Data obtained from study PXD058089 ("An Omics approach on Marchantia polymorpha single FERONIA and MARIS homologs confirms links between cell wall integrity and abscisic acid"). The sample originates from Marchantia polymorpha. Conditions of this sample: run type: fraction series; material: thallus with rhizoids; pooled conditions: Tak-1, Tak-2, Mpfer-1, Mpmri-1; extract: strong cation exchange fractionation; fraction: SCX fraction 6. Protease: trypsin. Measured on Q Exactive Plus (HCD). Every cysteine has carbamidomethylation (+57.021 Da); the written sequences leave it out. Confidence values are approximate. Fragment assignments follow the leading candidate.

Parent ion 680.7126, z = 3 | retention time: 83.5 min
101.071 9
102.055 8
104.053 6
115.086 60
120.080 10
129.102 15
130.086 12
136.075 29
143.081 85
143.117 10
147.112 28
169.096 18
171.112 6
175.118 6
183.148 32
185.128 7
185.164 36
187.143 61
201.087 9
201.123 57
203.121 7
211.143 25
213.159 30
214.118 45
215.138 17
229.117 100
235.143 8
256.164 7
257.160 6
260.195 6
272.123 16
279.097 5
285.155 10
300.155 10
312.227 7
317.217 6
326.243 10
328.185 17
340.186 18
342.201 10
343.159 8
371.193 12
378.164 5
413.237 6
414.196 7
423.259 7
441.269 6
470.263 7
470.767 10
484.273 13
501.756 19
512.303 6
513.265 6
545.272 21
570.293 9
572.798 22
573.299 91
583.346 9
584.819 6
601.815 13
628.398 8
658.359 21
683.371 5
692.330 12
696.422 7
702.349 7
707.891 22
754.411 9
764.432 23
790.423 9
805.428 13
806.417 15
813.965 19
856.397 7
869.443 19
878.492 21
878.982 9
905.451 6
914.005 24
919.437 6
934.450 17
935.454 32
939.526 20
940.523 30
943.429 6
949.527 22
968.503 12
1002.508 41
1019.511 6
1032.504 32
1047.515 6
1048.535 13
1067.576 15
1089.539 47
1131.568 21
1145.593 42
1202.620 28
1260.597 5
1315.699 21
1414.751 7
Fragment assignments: immonium E (102.06), a2 (115.09), y1-H2O (129.10), y1-NH3 (130.09), b2 (143.08), y1 (147.11), b3 (214.12), a4 (257.16), int. AAE (272.12), b4 (285.16), int. AEV (300.16), int. VLV (312.23), y3 (317.22), int. LVL (326.24), int. EVL (342.20), int. AAAE (343.16), int. AAEV (371.19), int. AEVL (413.24), b5 (414.20), int. EVLV (441.27), y9²⁺ (501.76), b6 (513.27), y10²⁺ (545.27), y11²⁺ (601.82), y12²⁺ (658.36), y13²⁺ (707.89), y14²⁺ (764.43), y7 (790.42), y15²⁺ (813.97), y16²⁺ (878.49), y8 (905.45), y17²⁺ (914.01), y18-H2O²⁺ (940.52), y18²⁺ (949.53), y9 (1002.51), y10 (1089.54), y11 (1202.62), y12 (1315.70)
Putative IDs:
  AAAAEVLVLLSPDSKEEAVK [confident]
PTMs: none; Monoisotopic mass: 2039.1150 Da; Precursor error: +0.5 ppm; Explained intensity: 41%; Protein match: Uncharacterized protein (AXG93_1865s1270, A0A176WGR3); Organism: Marchantia polymorpha; Observed mass: 2039.116 Da; Stretches of unproven order: S14-E17, A18-V19
Looks chimeric with: VEVYDAIM[+15.9949]YLK, 2+, precursor 680.35. Ions: b2 (229.12), y2 (260.20), b3 (328.19), y3 (423.26), y4 (570.29), y6 (754.41), y7 (869.44), y8 (1032.50), y9 (1131.57)